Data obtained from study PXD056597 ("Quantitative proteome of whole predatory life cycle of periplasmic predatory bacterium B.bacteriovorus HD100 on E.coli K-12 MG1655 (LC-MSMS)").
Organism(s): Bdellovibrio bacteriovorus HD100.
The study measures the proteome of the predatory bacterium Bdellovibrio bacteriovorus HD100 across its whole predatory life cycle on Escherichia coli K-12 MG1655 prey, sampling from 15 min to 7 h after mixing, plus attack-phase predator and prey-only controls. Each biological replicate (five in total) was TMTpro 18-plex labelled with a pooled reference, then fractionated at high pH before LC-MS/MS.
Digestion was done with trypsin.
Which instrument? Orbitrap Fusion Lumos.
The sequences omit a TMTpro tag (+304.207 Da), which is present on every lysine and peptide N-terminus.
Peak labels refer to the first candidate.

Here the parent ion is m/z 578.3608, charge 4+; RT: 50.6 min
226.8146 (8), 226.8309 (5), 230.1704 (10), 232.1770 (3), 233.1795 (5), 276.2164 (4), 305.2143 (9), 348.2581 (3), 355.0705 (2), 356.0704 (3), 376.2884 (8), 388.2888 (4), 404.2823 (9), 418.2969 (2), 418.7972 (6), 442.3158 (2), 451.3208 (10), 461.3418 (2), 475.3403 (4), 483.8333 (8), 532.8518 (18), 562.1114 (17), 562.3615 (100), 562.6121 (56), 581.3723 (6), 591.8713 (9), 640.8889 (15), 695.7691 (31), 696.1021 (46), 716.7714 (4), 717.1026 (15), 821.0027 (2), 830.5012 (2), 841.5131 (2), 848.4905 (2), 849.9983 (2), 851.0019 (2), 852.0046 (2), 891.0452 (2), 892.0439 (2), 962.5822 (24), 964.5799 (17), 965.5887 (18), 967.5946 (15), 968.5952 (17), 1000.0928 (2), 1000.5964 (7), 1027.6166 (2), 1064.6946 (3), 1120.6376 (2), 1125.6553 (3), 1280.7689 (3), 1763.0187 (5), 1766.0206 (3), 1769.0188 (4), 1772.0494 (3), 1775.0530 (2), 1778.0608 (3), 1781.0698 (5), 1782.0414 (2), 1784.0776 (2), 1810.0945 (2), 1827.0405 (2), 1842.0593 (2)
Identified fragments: 305.2143 -> whole tag; 376.2884 -> a1; 404.2823 -> b1; 418.7972 -> b2 2+; 442.3158 -> y2 2+; 451.3208 -> y1; 475.3403 -> b3 2+; 532.8518 -> b4 2+; 562.3615 -> parent-CH4SO 4+; 562.6121 -> parent-CH4SO 4+ M+1; 640.8889 -> b6 2+; 1064.6946 -> b4; 1280.7689 -> b6
Top hit: VKLDTDM(ox)KK, 90%
PTMs: oxidation on M7; Calculated monoisotopic mass: 2309.4135 Da; Bonds covered: 7 of 8; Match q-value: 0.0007; Organism: Bdellovibrio bacteriovorus